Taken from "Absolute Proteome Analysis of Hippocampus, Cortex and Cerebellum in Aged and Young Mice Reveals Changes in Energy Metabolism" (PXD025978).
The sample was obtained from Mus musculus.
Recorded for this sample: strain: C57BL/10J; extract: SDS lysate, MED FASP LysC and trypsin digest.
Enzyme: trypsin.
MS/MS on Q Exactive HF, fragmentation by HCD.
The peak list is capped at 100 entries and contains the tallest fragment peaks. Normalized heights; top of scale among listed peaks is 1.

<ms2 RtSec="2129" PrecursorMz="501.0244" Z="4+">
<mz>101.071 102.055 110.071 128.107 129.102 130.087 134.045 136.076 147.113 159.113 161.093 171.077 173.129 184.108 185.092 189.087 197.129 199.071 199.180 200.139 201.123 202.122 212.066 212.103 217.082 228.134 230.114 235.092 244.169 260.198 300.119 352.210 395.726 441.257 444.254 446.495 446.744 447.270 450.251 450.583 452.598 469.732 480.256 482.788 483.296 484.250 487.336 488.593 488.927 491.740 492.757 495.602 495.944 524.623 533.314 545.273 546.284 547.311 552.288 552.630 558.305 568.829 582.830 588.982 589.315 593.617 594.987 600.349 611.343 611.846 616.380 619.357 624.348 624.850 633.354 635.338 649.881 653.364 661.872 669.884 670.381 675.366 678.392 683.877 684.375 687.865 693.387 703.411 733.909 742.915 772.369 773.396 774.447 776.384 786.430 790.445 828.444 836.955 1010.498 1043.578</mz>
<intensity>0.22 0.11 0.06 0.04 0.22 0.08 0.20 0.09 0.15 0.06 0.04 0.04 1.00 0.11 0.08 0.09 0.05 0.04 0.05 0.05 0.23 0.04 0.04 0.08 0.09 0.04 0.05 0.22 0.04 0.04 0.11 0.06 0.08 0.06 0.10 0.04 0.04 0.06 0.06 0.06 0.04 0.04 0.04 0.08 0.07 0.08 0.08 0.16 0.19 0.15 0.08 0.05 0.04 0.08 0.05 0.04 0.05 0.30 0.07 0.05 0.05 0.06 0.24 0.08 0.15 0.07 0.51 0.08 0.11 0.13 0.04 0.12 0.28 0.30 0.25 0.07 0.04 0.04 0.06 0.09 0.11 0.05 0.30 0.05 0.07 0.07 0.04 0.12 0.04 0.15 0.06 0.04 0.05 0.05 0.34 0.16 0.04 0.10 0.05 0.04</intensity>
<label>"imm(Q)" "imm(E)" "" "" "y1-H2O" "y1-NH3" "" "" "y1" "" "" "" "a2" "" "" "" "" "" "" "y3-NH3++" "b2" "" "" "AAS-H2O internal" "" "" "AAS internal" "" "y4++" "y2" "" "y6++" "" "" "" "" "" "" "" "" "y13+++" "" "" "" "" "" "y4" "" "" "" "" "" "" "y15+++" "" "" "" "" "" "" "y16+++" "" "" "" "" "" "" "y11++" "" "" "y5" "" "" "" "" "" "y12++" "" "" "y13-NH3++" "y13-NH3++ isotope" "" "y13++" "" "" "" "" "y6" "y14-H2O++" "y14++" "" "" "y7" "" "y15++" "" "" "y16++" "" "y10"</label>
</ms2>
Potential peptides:
  TVQTSEGVRPTAASEARLK - 99%
PTMs: none | Cleavages seen: 14 of 18